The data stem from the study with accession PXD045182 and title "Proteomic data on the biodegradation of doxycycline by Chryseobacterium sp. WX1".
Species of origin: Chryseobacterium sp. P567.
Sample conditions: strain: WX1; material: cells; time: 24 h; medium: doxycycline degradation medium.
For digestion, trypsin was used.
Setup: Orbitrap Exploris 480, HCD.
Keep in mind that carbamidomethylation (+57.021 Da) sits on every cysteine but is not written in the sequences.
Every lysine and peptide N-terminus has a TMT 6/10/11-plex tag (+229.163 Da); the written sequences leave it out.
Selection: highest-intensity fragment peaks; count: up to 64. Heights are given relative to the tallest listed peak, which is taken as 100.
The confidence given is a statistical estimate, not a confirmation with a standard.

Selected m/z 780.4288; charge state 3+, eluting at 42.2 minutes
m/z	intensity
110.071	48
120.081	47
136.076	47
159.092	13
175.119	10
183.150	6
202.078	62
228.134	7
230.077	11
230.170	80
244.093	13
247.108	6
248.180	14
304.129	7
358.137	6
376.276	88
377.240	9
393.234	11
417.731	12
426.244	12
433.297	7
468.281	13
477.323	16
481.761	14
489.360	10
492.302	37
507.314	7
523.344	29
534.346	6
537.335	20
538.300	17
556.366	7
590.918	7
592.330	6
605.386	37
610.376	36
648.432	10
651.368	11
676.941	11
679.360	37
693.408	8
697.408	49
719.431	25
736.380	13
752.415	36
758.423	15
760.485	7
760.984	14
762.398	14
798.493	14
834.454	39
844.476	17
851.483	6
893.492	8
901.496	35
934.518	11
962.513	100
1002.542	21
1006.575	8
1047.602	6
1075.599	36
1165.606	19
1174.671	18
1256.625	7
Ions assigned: 376.276 [y1 +K], 523.344 [y2 +F], 610.376 [y3 +S], 697.408 [y4 +S], 844.476 [y5 +F], 901.496 [y6 +G], 1002.542 [y7 +T], 1165.606 [y8 +Y], 393.234 [b1 +Y], 492.302 [b2 +V], 605.386 [b3 +L], 719.431 [b4 +N], 834.454 [b5 +D], 962.513 [b6 +Q], 1075.599 [b7 +I], 1174.671 [b8 +V], 934.518 [a6], 1047.602 [a7], 228.134 [int LN], 230.077 [int ND], 244.093 [int DQ], 358.137 [int NDQ], 120.081 [imm F], 136.076 [imm Y], 230.170 [intact tag]
Best match: YVLNDQIVYTGFSSFK, probability 0.99
Chemical formula: C105[13C]8H169N21[15N]2O30
Monoisotopic mass: 2338.2615 Da
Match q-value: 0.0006
Precursor neutral mass: 2338.265 Da
Order not fixed by the main ion series: none